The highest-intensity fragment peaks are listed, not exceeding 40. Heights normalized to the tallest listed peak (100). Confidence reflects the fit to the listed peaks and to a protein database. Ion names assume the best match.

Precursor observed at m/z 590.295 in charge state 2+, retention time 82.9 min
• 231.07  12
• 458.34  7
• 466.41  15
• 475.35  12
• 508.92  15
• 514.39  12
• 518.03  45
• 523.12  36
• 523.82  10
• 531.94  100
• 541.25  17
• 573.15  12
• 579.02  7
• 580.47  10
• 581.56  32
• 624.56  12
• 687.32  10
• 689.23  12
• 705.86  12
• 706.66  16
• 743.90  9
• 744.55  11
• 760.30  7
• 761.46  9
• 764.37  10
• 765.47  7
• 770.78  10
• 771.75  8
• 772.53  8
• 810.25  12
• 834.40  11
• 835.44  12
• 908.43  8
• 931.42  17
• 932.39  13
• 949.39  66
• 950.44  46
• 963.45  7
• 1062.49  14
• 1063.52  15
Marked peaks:
531.94	b9^2 or y9-18^2
949.39	y8 or b8
581.56	p-18^2
931.42	b8-18 or y8-18
541.25	y9^2
1063.52	y9-17
466.41	y8-18^2 or b8-18^2
1062.49	b9
475.35	y8^2 or b8^2
231.07	b2 or y2
835.44	y7
834.40	b7
764.37	y6
687.32	b6
Sequences that fit: {"VMNADRFDLV": "99%"}
PTMs: none
Chemical formula: C51H82N14O16S
Calculated mass: 1178.5754 Da
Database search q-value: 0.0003

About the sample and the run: The digestion used trypsin. Instrument: LTQ Orbitrap; fragmentation: CID. Fragment m/z values are accurate only to about 0.5.